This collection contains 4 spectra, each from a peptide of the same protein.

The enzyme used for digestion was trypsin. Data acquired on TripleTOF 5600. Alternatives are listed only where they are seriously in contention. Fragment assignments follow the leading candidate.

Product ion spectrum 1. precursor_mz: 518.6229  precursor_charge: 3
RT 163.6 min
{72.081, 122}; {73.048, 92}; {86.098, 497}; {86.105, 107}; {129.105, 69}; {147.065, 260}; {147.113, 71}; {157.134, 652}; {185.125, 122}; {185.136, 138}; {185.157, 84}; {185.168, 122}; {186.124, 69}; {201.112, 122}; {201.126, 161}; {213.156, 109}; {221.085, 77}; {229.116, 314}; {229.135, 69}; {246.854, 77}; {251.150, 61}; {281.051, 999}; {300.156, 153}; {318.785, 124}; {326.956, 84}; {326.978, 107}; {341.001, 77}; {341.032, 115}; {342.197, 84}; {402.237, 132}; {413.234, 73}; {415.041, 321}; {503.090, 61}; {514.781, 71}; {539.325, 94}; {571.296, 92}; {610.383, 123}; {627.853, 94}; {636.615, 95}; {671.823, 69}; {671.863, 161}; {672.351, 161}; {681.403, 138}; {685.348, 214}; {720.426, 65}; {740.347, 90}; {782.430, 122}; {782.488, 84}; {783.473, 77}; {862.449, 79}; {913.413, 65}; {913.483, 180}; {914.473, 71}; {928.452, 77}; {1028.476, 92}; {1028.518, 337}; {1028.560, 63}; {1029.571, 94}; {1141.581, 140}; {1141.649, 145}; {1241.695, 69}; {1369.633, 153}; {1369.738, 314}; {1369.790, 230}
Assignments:
m/z 86.098: immonium L/I
m/z 147.113: y1+
m/z 157.134: a2+
m/z 185.125: b2+
m/z 201.126: y2-NH3+
m/z 300.156: b3+
m/z 342.197: int(IDL)
m/z 413.234: b4+
m/z 514.781: y10++
m/z 539.325: y5+
m/z 571.296: y11++
m/z 610.383: y6+
m/z 627.853: y12++
m/z 681.403: y7+
m/z 685.348: y13++
m/z 782.430: y8+
m/z 913.483: y9+
m/z 914.473: y9+ 13C
m/z 1028.518: y10+
m/z 1141.581: y11+
m/z 1369.738: y13+
Assignment: AIDLIDMTAAHLAAK (99%)

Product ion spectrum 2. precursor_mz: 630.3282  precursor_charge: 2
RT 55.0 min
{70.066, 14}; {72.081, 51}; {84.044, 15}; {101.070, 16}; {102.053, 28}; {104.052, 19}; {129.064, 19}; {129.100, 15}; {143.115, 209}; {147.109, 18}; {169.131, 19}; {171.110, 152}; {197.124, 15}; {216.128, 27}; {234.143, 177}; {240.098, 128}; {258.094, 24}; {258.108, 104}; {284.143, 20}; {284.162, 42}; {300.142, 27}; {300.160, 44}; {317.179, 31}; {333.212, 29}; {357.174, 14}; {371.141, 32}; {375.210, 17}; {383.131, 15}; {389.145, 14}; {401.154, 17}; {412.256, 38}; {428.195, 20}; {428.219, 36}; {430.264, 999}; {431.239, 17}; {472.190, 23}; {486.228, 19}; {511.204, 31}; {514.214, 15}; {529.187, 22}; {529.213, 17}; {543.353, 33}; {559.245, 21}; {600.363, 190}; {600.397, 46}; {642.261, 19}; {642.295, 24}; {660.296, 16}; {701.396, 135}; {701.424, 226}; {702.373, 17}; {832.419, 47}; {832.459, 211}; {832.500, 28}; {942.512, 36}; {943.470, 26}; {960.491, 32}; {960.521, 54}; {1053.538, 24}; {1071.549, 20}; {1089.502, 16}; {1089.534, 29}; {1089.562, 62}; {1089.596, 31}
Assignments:
m/z 70.066: immonium P
m/z 72.081: immonium V
m/z 84.044: immonium E-H2O
m/z 101.070: immonium Q
m/z 102.053: immonium E
m/z 104.052: immonium M
m/z 129.100: y1-H2O+
m/z 143.115: a2+
m/z 147.109: y1+
m/z 169.131: int(PV-CO)
m/z 171.110: b2+
m/z 197.124: int(PV)
m/z 216.128: y2-H2O+
m/z 234.143: y2+
m/z 240.098: int(EQ-H2O)
m/z 258.108: int(EQ)
m/z 284.162: int(PVS)
m/z 300.160: b3+
m/z 333.212: y3+
m/z 357.174: int(VEQ)
m/z 371.141: int(EQM-H2O)
m/z 389.145: int(EQM)
m/z 412.256: y4-H2O+
m/z 428.219: b4+
m/z 430.264: y4+
m/z 543.353: y5+
m/z 559.245: b5+
m/z 600.363: y6+
m/z 642.295: b6-H2O+
m/z 660.296: b6+
m/z 701.424: y7+
m/z 832.459: y8+
m/z 942.512: y9-H2O+
m/z 943.470: y9-NH3+
m/z 960.521: y9+
m/z 1071.549: y10-H2O+
m/z 1089.562: y10+
Assignment: AVEQMTGIPVSK (99%)

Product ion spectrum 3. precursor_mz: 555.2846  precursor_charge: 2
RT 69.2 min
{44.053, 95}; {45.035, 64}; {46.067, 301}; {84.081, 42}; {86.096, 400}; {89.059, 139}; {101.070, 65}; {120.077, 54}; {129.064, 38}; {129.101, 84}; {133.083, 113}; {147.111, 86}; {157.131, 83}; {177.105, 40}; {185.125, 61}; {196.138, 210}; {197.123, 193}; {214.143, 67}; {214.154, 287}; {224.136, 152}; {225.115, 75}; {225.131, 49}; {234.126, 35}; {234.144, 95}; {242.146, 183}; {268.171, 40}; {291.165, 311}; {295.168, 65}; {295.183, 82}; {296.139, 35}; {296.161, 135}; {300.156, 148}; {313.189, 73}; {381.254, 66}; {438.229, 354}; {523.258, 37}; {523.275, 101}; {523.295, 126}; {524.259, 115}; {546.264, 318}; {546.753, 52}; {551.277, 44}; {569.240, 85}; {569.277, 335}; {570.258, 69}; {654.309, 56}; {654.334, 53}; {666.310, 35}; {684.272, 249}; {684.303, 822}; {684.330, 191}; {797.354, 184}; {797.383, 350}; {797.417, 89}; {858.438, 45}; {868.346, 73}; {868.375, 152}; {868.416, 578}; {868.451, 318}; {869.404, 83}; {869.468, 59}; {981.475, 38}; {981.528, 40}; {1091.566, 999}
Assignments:
m/z 84.081: immonium K-NH3
m/z 86.096: immonium L/I
m/z 101.070: a1+
m/z 129.101: y1-H2O+
m/z 147.111: y1+
m/z 157.131: int(LA-CO)
m/z 185.125: int(LA)
m/z 214.154: a2+
m/z 224.136: b2-H2O+
m/z 225.131: b2-NH3+
m/z 234.144: y2+
m/z 242.146: b2+
m/z 291.165: y3+
m/z 295.183: b3-H2O+
m/z 296.161: b3-NH3+
m/z 300.156: int(ALD)
m/z 313.189: b3+
m/z 438.229: y4+
m/z 523.295: b5-H2O+
m/z 524.259: b5-NH3+
m/z 546.264: precursor-H2O++
m/z 546.753: precursor-NH3++
m/z 551.277: y5-H2O+
m/z 569.277: y5+
m/z 654.334: b6-H2O+
m/z 666.310: y6-H2O+
m/z 684.303: y6+
m/z 797.383: y7+
m/z 858.438: b8-H2O+
m/z 868.416: y8+
m/z 981.528: y9+
Assignment: QLALDMFGSK (99%)

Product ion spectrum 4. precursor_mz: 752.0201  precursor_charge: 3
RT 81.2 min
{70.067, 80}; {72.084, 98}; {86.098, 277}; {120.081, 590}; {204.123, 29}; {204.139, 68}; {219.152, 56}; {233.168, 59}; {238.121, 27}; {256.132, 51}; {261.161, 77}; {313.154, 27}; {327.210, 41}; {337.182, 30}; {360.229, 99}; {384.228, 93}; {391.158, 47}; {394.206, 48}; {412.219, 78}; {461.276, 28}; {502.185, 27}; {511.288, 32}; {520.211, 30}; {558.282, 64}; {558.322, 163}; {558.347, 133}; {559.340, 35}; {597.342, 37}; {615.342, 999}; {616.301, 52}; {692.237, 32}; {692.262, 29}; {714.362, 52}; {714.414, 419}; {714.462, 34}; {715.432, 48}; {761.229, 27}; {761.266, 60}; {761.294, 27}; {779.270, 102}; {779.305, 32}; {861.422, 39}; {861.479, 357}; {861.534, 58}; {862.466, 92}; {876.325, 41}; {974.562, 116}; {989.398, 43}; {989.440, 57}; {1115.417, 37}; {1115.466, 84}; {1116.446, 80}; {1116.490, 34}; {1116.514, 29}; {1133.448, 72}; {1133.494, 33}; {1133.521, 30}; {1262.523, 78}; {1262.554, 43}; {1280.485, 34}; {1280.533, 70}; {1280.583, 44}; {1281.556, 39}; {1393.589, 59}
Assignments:
m/z 70.067: immonium P
m/z 72.084: immonium V
m/z 86.098: immonium L/I
m/z 120.081: immonium F
m/z 204.139: y2+
m/z 233.168: int(FL-CO)
m/z 238.121: int(GPT-H2O)
m/z 256.132: int(GPT)
m/z 261.161: int(FL)
m/z 313.154: int(GPTG)
m/z 360.229: y4+
m/z 391.158: b4+
m/z 412.219: int(PTGVG)
m/z 461.276: y5+
m/z 502.185: b5-H2O+
m/z 520.211: b5+
m/z 558.322: y6+
m/z 597.342: y7-H2O+
m/z 615.342: y7+
m/z 692.262: b7+
m/z 714.414: y8+
m/z 761.266: b8-H2O+
m/z 779.270: b8+
m/z 861.479: y9+
m/z 876.325: b9+
m/z 974.562: y10+
m/z 989.440: b10+
m/z 1115.466: b12-H2O+
m/z 1133.494: b12+
m/z 1262.523: b13-H2O+
m/z 1280.533: b13+
m/z 1281.556: b13+ 13C
m/z 1393.589: b14+
Assignment: AGFDEGDSPIGSFLFVGPTGVGK (99%)

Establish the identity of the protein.
ATPase AAA-2 domain protein (Lreu_0045, A5VHJ7, Limosilactobacillus reuteri).

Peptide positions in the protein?
AIDLIDMTAAHLAAK (310-324), AVEQMTGIPVSK (389-400), AGFDEGDSPIGSFLFVGPTGVGK (439-461), QLALDMFGSK (467-476).

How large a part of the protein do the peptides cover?
Out of 745 residues, 60; that is 8%.